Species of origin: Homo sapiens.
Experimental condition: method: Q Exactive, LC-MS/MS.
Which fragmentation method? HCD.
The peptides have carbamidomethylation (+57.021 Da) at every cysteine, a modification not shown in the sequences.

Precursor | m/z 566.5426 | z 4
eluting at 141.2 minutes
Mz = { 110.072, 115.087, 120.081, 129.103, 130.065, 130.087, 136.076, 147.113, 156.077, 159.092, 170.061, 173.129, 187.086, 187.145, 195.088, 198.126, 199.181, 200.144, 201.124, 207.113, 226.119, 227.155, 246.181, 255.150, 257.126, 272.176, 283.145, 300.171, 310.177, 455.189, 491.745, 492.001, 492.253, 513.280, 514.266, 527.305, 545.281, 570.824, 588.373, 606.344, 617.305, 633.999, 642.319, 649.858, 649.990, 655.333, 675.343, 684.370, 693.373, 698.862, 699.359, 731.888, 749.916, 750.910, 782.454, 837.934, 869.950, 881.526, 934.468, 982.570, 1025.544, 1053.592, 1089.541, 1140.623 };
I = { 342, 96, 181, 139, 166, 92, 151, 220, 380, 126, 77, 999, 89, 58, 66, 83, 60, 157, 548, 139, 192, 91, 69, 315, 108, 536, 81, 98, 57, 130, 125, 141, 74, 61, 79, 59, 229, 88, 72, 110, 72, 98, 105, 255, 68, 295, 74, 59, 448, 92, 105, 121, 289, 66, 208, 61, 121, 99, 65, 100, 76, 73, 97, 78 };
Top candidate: WLPQNDLLGHPM[+15.9949]TRAFITH
Assignment confidence: fairly confident
Mass error: +2.0 ppm; Explained intensity: 28%
Explained peaks: 156.08 [y1] | 257.13 [y2] | 545.28 [y9^2+] | 642.32 [y11^2+] | 698.86 [y12^2+] | 655.33 [y17^3+] | 300.17 [b2] | 513.28 [y9-CH4SO^2+] | 272.18 [a2] | 455.19 [internal PQND] | 110.07 [imm H] | 120.08 [imm F] | 159.09 [imm W] | 699.36 [y12^2+ iso1]
Another precursor seems to contribute: SLLSSASATVGHGLTAVK, charge 3, m/z 566.99; its peaks: 147.11 [y1] | 201.12 [b2] | 246.18 [y2] | 588.37 [y6] | 782.45 [y8] | 881.53 [y9] | 982.57 [y10]